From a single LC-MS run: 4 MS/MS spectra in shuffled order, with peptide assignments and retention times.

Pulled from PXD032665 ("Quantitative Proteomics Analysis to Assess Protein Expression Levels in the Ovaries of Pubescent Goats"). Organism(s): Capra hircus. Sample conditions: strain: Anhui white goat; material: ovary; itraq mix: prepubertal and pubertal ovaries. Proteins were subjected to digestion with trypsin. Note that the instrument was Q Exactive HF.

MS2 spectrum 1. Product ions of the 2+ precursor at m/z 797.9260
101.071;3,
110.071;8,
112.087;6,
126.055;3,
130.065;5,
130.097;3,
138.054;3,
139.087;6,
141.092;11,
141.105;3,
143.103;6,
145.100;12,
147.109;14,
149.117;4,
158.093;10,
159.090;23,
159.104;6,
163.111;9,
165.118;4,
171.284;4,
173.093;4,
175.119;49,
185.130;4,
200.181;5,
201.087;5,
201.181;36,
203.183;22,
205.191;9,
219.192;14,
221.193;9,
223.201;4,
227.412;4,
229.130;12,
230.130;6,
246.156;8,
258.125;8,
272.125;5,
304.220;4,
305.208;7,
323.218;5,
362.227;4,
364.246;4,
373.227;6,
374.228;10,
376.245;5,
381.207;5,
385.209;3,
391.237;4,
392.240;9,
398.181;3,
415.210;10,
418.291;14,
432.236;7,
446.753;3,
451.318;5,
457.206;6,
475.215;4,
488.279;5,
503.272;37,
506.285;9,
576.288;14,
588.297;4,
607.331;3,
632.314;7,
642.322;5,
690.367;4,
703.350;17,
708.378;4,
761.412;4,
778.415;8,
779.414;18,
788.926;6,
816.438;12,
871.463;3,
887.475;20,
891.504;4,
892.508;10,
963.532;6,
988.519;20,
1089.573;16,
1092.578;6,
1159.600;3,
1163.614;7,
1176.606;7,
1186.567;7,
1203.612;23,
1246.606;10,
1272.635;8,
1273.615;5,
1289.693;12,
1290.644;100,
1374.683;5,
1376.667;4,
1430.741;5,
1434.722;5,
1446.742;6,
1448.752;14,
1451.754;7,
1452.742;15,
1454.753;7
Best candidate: [+304.2054]-SNTTAIAEAWAR
Confidence: 99%
Explained peaks: 112.087 = imm. R-NH3 | 158.093 = y1-NH3 | 159.090 = imm. W | 175.119 = y1 | 229.130 = y2-NH3 | 246.156 = y2 | 272.125 = int(AEA) | 364.246 = a1 | 385.209 = int(AIAE) | 392.240 = b1 | 415.210 = y3-NH3 | 432.236 = y3 | 488.279 = b2-H2O | 503.272 = y4 | 506.285 = b2 | 607.331 = b3 | 632.314 = y5 | 690.367 = b4-H2O | 703.350 = y6 | 708.378 = b4 | 761.412 = b5-H2O | 779.414 = b5 | 788.926 = precursor-H2O++ | 816.438 = y7 | 887.475 = y8 | 892.508 = b6 | 963.532 = b7 | 988.519 = y9 | 1089.573 = y10 | 1092.578 = b8 | 1163.614 = b9 | 1186.567 = y11-NH3 | 1203.612 = y11
tR = 40.7 min

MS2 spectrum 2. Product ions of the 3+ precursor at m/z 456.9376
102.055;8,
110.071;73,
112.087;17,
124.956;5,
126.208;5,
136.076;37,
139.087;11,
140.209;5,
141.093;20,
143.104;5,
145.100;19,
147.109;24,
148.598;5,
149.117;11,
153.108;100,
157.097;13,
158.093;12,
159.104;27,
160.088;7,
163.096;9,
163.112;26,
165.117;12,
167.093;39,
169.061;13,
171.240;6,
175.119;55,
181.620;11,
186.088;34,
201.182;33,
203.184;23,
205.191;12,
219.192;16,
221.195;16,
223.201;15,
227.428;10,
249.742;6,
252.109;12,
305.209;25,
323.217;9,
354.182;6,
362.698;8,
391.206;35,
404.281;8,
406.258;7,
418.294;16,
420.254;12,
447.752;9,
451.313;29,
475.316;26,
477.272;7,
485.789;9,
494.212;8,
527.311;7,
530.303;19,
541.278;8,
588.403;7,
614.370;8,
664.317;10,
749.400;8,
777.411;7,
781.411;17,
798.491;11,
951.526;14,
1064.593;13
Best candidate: [+304.2054]-LGLGH[+57.0215]NQIR
Confidence: 90%
Explained peaks: 110.071 = imm. H | 112.087 = imm. R-NH3 | 158.093 = y1-NH3 | 175.119 = y1 | 354.182 = y5-NH3++ | 362.698 = y5++ | 391.206 = y6++ | 418.294 = b1 | 420.254 = b5++ | 447.752 = y7++ | 475.316 = b2 | 477.272 = b6++ | 494.212 = int(GH[+57.0215]NQ) | 530.303 = y4 | 588.403 = b3 | 781.411 = y6 | 951.526 = y8 | 1064.593 = b7-NH3
tR = 28.9 min

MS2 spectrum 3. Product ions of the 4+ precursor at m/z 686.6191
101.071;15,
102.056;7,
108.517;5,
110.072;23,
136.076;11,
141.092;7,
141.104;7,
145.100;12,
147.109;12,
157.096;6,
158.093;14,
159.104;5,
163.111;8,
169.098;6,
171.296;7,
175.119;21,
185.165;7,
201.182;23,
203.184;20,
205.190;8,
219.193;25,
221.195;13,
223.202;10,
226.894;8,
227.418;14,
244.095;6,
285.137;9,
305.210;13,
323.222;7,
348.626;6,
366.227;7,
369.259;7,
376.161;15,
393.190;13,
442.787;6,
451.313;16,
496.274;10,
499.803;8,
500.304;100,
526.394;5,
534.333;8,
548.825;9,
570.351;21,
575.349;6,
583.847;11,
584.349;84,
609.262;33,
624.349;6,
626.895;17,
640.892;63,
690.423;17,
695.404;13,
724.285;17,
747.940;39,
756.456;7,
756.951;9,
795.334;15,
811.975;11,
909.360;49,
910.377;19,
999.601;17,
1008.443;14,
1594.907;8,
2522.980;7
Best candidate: [+304.2054]-FK[+304.2054]DPALVDQLVNADSEW[+31.9898]R
Confidence: 90%
Explained peaks: 101.071 = imm. Q | 102.056 = imm. E | 158.093 = y1-NH3 | 175.119 = y1 | 305.210 = intact tag | 376.161 = y2-NH3 | 393.190 = y2 | 442.787 = b2++ | 496.274 = int(PALVD) | 500.304 = b3++ | 548.825 = b4++ | 575.349 = b5-H2O++ | 584.349 = b5++ | 609.262 = y4 | 640.892 = b6++ | 690.423 = b7++ | 724.285 = y5 | 747.940 = b8++ | 795.334 = y6 | 811.975 = b9++ | 909.360 = y7 | 999.601 = b3 | 1008.443 = y8
tR = 52.8 min

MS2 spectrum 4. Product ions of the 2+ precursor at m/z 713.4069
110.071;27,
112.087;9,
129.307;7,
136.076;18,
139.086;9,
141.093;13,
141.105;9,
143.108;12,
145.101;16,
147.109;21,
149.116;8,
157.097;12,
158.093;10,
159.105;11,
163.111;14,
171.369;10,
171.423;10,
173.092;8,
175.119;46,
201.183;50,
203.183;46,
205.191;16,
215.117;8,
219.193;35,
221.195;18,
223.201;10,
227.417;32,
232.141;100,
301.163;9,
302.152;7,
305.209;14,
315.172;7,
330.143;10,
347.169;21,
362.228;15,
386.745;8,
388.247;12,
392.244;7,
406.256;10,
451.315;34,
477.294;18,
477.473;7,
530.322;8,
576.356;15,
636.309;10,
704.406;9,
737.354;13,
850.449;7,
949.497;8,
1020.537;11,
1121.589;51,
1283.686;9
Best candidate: [+304.2054]-TAVLTAFAN[+0.9840]GR
Confidence: 99%
Explained peaks: 112.087 = imm. R-NH3 | 158.093 = y1-NH3 | 175.119 = y1 | 215.117 = y2-NH3 | 232.141 = y2 | 305.209 = intact tag | 330.143 = y3-NH3 | 347.169 = y3 | 406.256 = b1 | 477.294 = b2 | 576.356 = b3 | 636.309 = y6 | 704.406 = precursor-H2O++ | 737.354 = y7 | 850.449 = y8 | 949.497 = y9 | 1020.537 = y10
tR = 47.6 min